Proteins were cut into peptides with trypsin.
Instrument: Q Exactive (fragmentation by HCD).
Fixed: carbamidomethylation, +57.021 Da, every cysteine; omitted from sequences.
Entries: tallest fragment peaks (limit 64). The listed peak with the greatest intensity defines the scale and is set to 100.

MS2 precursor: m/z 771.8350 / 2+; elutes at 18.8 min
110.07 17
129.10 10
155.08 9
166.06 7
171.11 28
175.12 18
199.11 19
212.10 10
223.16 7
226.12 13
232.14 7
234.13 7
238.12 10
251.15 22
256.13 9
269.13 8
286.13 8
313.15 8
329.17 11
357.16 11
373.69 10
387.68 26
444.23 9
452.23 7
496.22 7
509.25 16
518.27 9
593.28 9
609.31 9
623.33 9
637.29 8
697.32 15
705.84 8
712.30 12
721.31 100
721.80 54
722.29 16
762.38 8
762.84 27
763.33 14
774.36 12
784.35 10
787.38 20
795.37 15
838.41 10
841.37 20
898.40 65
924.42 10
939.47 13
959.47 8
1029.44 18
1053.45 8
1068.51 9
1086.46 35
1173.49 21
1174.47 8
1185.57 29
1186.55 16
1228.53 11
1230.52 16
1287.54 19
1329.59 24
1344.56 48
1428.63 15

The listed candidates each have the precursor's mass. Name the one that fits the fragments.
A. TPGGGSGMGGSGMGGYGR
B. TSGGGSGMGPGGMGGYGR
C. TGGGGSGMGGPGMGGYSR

A fits best. Matched b and y ion counts: 18 for A, 6 for B and 2 for C.

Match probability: 0.99
Ions assigned:
175.12,y1
232.14,y2
452.23,y4
509.25,y5
697.32,y7
784.35,y8
841.37,y9
898.40,y10
1029.44,y11
1086.46,y12
1173.49,y13
1230.52,y14
1287.54,y15
1344.56,y16
721.31,y17(2+)
199.11,b2
256.13,b3
313.15,b4
712.30,y17-18(2+)
238.12,b3-18
496.22,b7-18
171.11,a2
763.33,precursor-17(2+)
155.08,int. PG
212.10,int. PGG
269.13,int. PGGG